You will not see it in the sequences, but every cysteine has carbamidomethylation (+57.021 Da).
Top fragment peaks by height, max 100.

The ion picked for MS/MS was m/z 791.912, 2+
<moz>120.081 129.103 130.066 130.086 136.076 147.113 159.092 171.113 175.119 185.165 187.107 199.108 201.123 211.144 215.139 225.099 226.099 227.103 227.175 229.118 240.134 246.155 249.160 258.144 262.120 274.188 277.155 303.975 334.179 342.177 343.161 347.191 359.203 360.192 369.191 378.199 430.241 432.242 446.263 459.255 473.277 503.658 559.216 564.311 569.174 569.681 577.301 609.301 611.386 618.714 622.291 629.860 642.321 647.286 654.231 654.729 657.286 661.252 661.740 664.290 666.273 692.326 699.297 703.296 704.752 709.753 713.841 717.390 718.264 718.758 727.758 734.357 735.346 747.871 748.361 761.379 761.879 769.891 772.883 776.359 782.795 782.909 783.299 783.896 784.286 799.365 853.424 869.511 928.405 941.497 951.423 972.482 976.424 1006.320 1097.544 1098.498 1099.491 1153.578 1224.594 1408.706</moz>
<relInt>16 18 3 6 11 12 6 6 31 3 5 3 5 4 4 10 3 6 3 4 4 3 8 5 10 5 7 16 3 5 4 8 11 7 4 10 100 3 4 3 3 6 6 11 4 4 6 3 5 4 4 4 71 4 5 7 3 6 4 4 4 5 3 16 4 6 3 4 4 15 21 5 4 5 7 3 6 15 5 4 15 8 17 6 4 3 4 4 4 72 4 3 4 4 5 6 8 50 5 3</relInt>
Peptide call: unassigned
Precursor neutral mass: 1581.809 Da

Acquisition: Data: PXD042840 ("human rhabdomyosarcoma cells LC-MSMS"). Organism(s): Homo sapiens. Recorded for this sample: run type: blank. Cleaved with trypsin. Fragmentation by HCD; spectra measured on Q Exactive HF.